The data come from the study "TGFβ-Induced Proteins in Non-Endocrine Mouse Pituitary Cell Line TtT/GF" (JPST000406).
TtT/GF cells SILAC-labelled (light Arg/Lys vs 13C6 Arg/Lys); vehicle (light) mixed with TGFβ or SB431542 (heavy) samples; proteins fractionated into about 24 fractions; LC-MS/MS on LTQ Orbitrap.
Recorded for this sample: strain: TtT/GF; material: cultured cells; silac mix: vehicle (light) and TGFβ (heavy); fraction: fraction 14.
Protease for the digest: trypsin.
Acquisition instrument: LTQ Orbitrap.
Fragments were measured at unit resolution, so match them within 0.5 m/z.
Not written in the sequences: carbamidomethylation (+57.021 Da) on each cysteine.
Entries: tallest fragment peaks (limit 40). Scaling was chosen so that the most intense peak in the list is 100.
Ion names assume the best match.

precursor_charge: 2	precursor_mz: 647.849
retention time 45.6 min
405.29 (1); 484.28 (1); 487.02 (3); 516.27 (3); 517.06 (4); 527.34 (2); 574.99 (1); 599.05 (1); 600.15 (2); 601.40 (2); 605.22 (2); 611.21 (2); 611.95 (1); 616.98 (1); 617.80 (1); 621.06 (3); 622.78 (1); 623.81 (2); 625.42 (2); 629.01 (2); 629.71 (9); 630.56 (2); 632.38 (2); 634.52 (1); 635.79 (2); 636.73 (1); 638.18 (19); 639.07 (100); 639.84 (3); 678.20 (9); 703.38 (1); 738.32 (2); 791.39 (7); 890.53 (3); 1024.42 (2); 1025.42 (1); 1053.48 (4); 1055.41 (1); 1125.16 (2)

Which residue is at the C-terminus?
Lysine [K].

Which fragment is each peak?
487.02 -> b4-NH3, 527.34 -> y9^2, 621.06 -> y5, 639.07 -> parent-H2O^2, 678.20 -> y6, 791.39 -> y7, 890.53 -> y8, 1053.48 -> y9

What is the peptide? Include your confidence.
1. QLYVLGHEAMK[Label:13C(6)] (0.99)

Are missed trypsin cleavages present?
None were missed.

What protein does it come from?
Ubiquitin-like modifier-activating enzyme 1 Y (Uba1y, P31254), residues 57 to 67 (not unique: other genes encoding it, 2).

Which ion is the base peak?
You are looking at parent-H2O^2 at m/z 639.07, which corresponds to the whole peptide after loss of water.

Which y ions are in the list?
y5, y6, y7, y8 and y9.